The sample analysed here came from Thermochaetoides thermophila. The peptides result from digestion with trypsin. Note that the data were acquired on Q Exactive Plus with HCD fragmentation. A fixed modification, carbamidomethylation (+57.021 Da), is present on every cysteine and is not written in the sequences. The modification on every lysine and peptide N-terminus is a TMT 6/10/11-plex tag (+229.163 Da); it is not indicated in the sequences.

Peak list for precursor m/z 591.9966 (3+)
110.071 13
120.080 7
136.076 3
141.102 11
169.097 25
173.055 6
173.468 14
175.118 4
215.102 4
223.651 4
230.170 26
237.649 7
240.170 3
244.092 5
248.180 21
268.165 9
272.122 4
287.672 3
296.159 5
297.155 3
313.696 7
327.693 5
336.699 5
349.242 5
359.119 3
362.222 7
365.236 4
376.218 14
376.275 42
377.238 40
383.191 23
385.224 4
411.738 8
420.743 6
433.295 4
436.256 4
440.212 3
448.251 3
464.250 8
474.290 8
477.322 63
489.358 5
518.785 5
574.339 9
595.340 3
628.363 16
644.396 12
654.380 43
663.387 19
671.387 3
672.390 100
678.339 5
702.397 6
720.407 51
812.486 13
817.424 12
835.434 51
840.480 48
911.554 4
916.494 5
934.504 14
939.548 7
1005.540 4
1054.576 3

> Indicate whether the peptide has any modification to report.
No, nothing to report.

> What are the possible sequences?
- FPPTPAVDGADTK (0.99)

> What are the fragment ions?
376.275,y1 +K
477.322,y2 +T
663.387,y4 +AD
720.407,y5 +G
835.434,y6 +D
934.504,y7 +V
1005.540,y8 +A
377.238,b1 +F
474.290,b2 +P
672.390,b4 +PT
840.480,b6 +PA
939.548,b7 +V
1054.576,b8 +D
574.339,y3-H2O
287.672,y3-H2O++
702.397,y5-H2O
817.424,y6-H2O
916.494,y7-H2O
654.380,b4-H2O
349.242,a1
644.396,a4
812.486,a6
911.554,a7
141.102,int(PA-CO)
169.097,int(PA)
173.055,int(DG)
215.102,int(VD)
244.092,int(DGA)
268.165,int(PAV)
272.122,int(VDG)
296.159,int(PPT)
359.119,int(DGAD)
383.191,int(PAVD)
440.212,int(PAVDG)
464.250,int(PPTPA)
120.080,imm(F)
230.170,tag ion

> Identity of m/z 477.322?
For m/z 477.322, the assignment is y2: the last 2 residues (TK), charge 1+.

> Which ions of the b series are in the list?
b1, b2, b4, b6, b7 and b8.

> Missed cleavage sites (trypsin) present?
Missed cleavages: none.